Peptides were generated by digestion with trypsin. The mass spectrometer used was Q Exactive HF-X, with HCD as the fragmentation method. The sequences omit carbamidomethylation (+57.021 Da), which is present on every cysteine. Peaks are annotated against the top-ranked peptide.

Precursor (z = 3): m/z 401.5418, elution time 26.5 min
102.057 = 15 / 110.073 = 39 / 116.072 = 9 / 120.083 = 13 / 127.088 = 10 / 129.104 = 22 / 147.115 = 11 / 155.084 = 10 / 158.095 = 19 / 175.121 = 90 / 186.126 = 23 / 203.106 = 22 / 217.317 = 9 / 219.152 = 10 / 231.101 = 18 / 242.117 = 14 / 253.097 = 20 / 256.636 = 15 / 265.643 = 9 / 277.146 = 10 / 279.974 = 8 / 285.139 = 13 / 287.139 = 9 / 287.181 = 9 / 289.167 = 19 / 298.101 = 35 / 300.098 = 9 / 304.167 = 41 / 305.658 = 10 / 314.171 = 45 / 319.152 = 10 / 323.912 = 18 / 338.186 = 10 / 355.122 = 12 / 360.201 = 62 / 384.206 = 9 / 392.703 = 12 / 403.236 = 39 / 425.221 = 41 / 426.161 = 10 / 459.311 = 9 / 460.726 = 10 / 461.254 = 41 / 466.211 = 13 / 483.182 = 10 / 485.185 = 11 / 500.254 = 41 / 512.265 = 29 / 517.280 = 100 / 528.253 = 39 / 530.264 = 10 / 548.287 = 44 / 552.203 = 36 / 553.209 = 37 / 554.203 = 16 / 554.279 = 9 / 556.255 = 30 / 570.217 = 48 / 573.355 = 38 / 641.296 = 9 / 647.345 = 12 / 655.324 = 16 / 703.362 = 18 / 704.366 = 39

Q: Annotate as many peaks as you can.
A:
- 175.12: y1
- 289.17: y2
- 360.20: y3
- 461.25: y4
- 548.29: y5
- 647.35: y6
- 704.37: y7
- 384.21: b3
- 556.26: b5
- 655.32: b6
- 158.10: y1-17
- 530.26: y5-18
- 265.64: y5-18^2+
- 319.15: b6-18^2+
- 219.15: a2
- 287.14: TAN internal
- 110.07: Imm-H
- 120.08: Imm-F

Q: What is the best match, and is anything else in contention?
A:
#1 VFHN[+0.9840]GVSTANR (confident)

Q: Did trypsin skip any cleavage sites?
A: No missed cleavages.